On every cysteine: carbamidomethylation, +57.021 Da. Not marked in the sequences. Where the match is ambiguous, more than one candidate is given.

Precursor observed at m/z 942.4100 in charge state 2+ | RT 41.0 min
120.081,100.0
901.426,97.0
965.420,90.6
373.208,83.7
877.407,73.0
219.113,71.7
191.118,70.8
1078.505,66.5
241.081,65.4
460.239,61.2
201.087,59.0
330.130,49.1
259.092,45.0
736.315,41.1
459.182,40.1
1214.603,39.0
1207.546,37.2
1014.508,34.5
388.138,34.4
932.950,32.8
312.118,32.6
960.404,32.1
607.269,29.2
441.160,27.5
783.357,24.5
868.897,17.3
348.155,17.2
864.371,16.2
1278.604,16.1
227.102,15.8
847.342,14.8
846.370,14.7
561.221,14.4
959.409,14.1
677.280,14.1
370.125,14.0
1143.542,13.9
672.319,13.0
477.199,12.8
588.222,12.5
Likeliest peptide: FAEEEAELTQEM[Oxidation]SPEK
Confidence: firm, 99%
Modifications: oxidation on M12; Calculated mass: 1882.8142 Da; Error: -4.7 ppm; Backbone bonds with an ion: 13 of 15; Protein: Nucleotide exchange factor SIL1 (SIL1, Q9H173); Precursor neutral mass: 1882.805 Da
Fragment annotation: y3 +PEK 373.21, y4 +S 460.24, y5 +M[Oxidation] 607.27, y6 +E 736.32, y7 +Q 864.37, y8 +T 965.42, y9 +L 1078.51, y10 +E 1207.55, y11 +A 1278.60, y15 2+ 868.90, b2 +FA 219.11, b3 +E 348.16, b4 +E 477.20, b6 +EA 677.28, y6-CH4SO 672.32, y7-H2O 846.37, y7-NH3 847.34, y8-CH4SO 901.43, y9-CH4SO 1014.51, b4-H2O 459.18, b5-H2O 588.22, a2 191.12, internal AE 201.09, internal PE 227.10, internal EE-H2O 241.08, internal EE 259.09, internal AEE-H2O 312.12, internal AEE 330.13, imm(F) 120.08

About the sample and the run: The specimen is from Homo sapiens. Fragmentation mode: HCD.